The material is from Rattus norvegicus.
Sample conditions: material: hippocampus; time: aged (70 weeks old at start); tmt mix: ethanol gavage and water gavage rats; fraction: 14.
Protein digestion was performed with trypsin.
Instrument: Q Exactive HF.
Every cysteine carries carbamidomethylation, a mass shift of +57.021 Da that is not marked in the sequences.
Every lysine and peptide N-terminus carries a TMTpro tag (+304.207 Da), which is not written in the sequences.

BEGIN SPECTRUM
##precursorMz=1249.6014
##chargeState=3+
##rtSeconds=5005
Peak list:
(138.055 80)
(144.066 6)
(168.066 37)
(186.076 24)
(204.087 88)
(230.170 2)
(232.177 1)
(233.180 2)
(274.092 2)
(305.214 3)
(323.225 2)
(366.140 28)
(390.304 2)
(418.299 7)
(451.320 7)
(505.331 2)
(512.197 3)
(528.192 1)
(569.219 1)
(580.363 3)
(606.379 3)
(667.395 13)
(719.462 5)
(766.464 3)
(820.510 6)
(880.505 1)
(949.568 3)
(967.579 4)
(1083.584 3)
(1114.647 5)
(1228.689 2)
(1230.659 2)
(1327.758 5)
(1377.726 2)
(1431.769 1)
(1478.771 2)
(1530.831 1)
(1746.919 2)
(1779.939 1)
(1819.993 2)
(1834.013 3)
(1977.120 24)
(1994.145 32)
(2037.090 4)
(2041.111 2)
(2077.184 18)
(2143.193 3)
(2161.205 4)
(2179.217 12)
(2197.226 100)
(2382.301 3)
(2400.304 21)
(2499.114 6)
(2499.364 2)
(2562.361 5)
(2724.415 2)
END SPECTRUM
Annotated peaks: HexNAc fragment 138.06 | HexNAc fragment 144.07 | HexNAc-2H2O 168.07 | HexNAc-H2O 186.08 | HexNAc 204.09 | cleaved tag 305.21 | HexHexNAc 366.14 | a1 390.30 | b1 418.30 | y1 451.32 | b2 505.33 | HexHexNAcFuc 512.20 | Hex2HexNAc 528.19 | y2 580.36 | b3 606.38 | y3 667.40 | b4 719.46 | y4 766.46 | b5 820.51 | y5 880.51 | b6-H2O 949.57 | b6 967.58 | b7 1114.65 | b8 1228.69 | b9 1327.76 | Y0 1994.15 | Y1 2197.23 | Y2 2400.30 | Y3 2562.36 | Y4 2724.42
Putative peptide: ISTLTFFNVSEK with an N-glycan of about 1753 Da, composition not settled 0.90
Neutral mass: 3745.782 Da